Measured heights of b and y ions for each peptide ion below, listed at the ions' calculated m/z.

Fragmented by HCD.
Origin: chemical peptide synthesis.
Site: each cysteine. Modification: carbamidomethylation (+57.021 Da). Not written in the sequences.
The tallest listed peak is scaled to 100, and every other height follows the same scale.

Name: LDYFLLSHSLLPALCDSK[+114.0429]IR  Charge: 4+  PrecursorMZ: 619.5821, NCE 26
175.119	8	y1
229.118	38	b2
288.203	10	y2
309.190	3	y4++
366.704	3	y5++
391.873	2	y9+++
392.182	8	b3
446.719	22	y6++
503.261	15	y7++
538.779	3	y8++
539.250	5	b4
570.970	3	y14+++
587.306	100	y9++
595.316	5	b10++
608.665	4	y15+++
617.373	21	y4
643.848	12	y10++
646.359	11	y16+++
651.858	7	b11++
695.382	12	y17+++
700.390	4	y11++
732.400	44	y5
735.903	4	b13++
749.737	21	y18+++
788.079	10	y19+++
812.435	3	y13++
855.951	4	y14++
892.431	62	y6
912.493	8	y15++
969.035	4	y16++
1005.515	15	y7
1076.552	20	y8
1173.604	18	y9
1189.625	25	b10
1286.688	1	y10
1302.709	12	b11
1470.799	3	b13

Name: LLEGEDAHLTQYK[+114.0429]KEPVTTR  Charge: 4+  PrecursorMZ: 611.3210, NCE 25
227.175	16	b2
356.218	2	b3
573.336	2	y5
595.992	3	y14+++
634.334	1	y15+++
696.355	21	y17+++
702.378	1	y6
732.894	2	y11++
739.370	100	y18+++
777.064	23	y19+++
789.436	2	y12++
857.965	1	y13++

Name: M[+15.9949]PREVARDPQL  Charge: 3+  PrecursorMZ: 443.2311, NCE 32
132.102	36	y1
265.623	6	b4++
315.157	2	b5++
357.213	3	y3
428.727	11	b7++
486.240	100	b8++
530.239	15	b4
534.766	42	b9++
590.825	10	y10++
598.796	76	b10++
628.341	2	y5
629.308	5	b5
699.378	7	y6

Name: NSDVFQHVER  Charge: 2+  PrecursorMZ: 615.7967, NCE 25
175.119	20	y1
202.082	63	b2
304.162	23	y2
317.109	66	b3
334.677	1	y5++
403.230	22	y3
408.212	12	y6++
416.178	44	b4
457.746	31	y7++
515.259	44	y8++
540.289	60	y4
558.775	57	y9++
563.246	11	b5
668.347	51	y5
691.305	6	b6
815.416	100	y6
828.363	9	b7
914.484	25	y7
927.432	8	b8
1029.511	30	y8
1056.474	8	b9
1116.543	3	y9

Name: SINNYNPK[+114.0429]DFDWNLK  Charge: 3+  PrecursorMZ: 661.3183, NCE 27
147.113	11	y1
201.123	26	b2
260.197	5	y2
315.166	7	b3
374.240	6	y3
429.209	4	b4
560.319	15	y4
590.293	4	y8++
592.273	7	b5
638.820	100	y9++
675.346	12	y5
695.841	15	y10++
706.315	3	b6
777.373	10	y11++
803.368	3	b7
822.414	16	y6
834.394	20	y12++
891.416	45	y13++
937.441	40	y7
1179.579	3	y8
1276.632	34	y9
1390.675	11	y10

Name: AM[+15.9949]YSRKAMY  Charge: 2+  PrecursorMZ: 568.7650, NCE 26
182.081	32	y1
219.080	18	b2
313.122	22	y2
382.143	12	b3
412.708	25	b7++
459.729	15	y7++
478.228	100	b8++
512.254	10	y4
533.246	22	y8++
753.371	13	b6
755.387	13	y6
824.408	40	b7
918.450	50	y7
955.449	13	b8

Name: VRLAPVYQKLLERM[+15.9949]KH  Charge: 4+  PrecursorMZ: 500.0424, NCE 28
156.077	100	y1
220.653	5	b4++
269.179	57	b5++
400.245	5	b7++
440.298	71	b4
454.583	19	y10+++
471.763	19	y7++
519.957	10	y12+++
535.811	33	y8++
584.864	5	b10++
599.840	33	y9++
614.698	76	b15+++
636.419	81	b6
681.372	43	y10++
799.482	14	b7
927.541	10	b8

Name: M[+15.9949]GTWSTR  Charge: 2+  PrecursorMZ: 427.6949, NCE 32
175.119	27	y1
205.064	52	b2
275.143	3	y4++
276.167	17	y2
306.112	8	b3
363.199	94	y3
549.278	100	y4
650.326	35	y5
707.347	44	y6

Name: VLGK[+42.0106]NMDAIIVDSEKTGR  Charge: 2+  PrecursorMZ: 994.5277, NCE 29
175.119	13	y1
213.160	14	b2
232.140	5	y2
333.188	14	y3
440.287	21	b4
461.283	16	y4
554.330	6	b5
590.326	5	y5
677.358	48	y6
685.370	12	b6
774.888	6	y14++
792.385	48	y7
800.397	13	b7
859.941	7	y15++
871.434	13	b8
888.451	51	y16++
891.453	75	y8
944.993	17	y17++
984.518	13	b9
1004.537	100	y9
1097.602	5	b10
1117.621	39	y10
1188.658	52	y11
1303.685	58	y12
1434.726	36	y13
1548.769	37	y14
1775.896	6	y16

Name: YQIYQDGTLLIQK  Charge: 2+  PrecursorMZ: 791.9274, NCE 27
147.113	4	y1
275.171	10	y2
292.129	100	b2
388.255	11	y3
405.213	28	b3
501.340	9	y4
568.277	3	b4
589.824	2	y10++
614.424	4	y5
646.366	1	y11++
696.335	2	b5
710.396	1	y12++
715.471	2	y6
772.493	13	y7
811.362	1	b6
887.520	17	y8
1015.578	17	y9
1082.515	1	b9
1178.642	43	y10
1195.599	2	b10
1291.726	35	y11

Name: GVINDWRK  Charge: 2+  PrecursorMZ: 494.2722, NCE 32
147.113	5	y1
157.097	26	b2
270.181	8	b3
303.214	4	y2
359.685	22	y5++
416.227	71	y6++
465.761	7	y7++
489.293	74	y3
499.251	2	b5
604.320	30	y4
685.330	4	b6
718.363	100	y5
831.447	66	y6
841.432	3	b7